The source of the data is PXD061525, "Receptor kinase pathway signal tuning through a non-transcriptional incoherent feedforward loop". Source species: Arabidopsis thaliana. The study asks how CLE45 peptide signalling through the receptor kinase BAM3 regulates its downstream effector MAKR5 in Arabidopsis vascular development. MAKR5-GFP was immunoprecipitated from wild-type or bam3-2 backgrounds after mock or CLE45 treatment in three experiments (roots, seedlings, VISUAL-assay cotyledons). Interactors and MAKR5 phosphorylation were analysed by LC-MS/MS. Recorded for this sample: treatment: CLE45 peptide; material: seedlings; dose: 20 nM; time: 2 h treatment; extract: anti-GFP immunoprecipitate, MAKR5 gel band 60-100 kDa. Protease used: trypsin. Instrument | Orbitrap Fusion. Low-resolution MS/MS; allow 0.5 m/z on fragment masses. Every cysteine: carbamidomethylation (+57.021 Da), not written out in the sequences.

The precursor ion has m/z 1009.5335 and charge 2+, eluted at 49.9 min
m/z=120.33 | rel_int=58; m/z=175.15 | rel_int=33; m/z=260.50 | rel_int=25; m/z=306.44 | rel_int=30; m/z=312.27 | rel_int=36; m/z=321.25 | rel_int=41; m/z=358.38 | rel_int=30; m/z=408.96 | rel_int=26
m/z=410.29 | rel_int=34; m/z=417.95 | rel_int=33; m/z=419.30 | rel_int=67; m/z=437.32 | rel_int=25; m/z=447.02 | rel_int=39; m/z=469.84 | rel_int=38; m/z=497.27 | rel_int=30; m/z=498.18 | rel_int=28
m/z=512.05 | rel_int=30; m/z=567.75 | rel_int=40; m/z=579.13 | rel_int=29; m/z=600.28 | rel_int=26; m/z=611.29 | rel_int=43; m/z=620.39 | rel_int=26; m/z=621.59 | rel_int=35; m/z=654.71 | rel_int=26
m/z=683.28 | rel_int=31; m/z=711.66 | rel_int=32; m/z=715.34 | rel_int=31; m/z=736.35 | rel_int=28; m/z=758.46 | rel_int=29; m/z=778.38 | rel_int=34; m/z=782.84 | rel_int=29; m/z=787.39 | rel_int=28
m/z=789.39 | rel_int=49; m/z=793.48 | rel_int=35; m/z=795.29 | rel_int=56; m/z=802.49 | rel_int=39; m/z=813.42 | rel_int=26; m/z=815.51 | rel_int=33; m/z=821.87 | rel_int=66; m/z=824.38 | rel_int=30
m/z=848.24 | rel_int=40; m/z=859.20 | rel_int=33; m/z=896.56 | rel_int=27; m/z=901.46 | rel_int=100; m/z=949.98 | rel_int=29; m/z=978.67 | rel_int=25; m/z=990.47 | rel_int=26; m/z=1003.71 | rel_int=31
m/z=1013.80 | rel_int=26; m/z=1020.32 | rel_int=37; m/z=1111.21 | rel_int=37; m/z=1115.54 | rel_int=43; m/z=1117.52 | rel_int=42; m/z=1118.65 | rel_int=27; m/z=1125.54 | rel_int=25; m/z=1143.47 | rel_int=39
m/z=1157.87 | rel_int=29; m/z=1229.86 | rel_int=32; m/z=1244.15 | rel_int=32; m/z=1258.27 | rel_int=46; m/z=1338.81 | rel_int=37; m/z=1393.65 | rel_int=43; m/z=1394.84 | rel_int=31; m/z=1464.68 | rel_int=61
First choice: M[+15.9949]LDANEVSQLVSLVTNLR
Assignment confidence: 0.90
PTMs: oxidation on M1; Elemental formula: C85H148N24O30S; Share of listed intensity explained: 18%; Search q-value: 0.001
Peak labels: 175.15 = y1, 715.34 = y6, 789.39 = b7, 802.49 = y7, 821.87 = y15^2+, 901.46 = y8, 1117.52 = b10, 1118.65 = b10 isotope, 1229.86 = y11